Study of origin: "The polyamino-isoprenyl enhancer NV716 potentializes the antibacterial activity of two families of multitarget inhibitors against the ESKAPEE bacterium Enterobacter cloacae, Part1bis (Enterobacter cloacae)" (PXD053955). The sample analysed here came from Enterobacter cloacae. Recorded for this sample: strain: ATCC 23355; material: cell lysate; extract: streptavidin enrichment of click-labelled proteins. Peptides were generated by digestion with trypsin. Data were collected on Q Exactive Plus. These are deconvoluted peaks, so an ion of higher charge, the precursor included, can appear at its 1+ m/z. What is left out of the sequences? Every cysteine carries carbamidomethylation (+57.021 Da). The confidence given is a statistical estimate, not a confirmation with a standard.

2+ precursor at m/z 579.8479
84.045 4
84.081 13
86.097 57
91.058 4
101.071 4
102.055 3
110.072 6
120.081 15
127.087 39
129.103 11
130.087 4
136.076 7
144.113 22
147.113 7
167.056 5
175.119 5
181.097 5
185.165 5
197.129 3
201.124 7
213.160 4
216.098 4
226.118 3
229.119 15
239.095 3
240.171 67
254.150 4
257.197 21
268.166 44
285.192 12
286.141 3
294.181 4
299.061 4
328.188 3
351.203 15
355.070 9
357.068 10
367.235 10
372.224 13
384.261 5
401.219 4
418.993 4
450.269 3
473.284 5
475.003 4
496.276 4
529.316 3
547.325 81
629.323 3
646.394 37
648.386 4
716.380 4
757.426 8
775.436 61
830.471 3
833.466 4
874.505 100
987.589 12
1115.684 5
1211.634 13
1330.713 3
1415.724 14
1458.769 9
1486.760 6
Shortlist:
1. K[Carbamyl]LVEVPVGFK: 0.90
PTMs: carbamylation on K1
Formula: C55H91N13O14
Theoretical neutral mass: 1157.6808 Da
Error: +0.3 ppm
Explained intensity: 69%
Residues whose order the peaks leave open: none
What each peak is:
mz,ion
84.05,E-18 immonium
84.08,K-17 immonium
86.10,L/I immonium
102.06,E immonium
120.08,F immonium
129.10,y1-18
130.09,y1-17
144.11,a1
147.11,y1
185.17,internal LV-28
197.13,internal VP
201.12,internal VE-28
213.16,internal LV
229.12,internal VE
254.15,internal PVG
257.20,a2
268.17,b2-17
285.19,b2
294.18,y2
328.19,internal VEV
351.20,y3
367.24,b3-17
384.26,b3
401.22,internal PVGF
450.27,y4
496.28,b4-17
547.33,y5
646.39,y6
757.43,y7-18
775.44,y7
874.51,y8
987.59,y9